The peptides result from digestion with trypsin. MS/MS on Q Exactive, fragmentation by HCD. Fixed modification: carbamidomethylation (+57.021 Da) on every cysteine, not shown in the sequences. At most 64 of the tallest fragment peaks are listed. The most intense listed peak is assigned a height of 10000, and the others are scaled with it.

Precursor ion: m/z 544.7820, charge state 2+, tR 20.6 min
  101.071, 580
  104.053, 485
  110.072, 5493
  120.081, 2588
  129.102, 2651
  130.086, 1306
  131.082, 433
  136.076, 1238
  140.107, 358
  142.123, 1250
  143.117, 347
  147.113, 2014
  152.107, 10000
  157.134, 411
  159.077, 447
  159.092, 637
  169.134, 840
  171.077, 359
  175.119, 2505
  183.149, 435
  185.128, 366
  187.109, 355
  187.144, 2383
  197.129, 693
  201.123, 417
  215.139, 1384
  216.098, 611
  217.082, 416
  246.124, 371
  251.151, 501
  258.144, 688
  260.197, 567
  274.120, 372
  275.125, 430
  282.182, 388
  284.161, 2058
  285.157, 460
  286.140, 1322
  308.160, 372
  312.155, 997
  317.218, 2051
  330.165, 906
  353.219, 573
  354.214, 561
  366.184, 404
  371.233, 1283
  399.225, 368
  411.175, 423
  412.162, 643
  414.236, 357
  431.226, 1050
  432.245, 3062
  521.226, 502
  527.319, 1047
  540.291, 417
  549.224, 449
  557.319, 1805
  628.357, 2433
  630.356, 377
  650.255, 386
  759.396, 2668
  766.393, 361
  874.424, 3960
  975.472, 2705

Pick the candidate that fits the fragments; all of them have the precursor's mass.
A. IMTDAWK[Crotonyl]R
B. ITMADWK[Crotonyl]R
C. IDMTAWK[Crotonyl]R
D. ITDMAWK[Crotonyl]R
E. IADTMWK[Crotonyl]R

D. Ion matches (b and y): 4 for A, 5 for B, 4 for C, 8 for D and 4 for E.

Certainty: probable
Assigned peaks: 104.05 -> imm. M, 159.09 -> imm. W, 175.12 -> y1+, 187.14 -> a2+, 197.13 -> b2-H2O+, 215.14 -> b2+, 312.16 -> b3-H2O+, 330.17 -> b3+, 354.21 -> y2-NH3+, 540.29 -> y3-NH3+, 557.32 -> y3+, 628.36 -> y4+, 759.40 -> y5+, 874.42 -> y6+, 975.47 -> y7+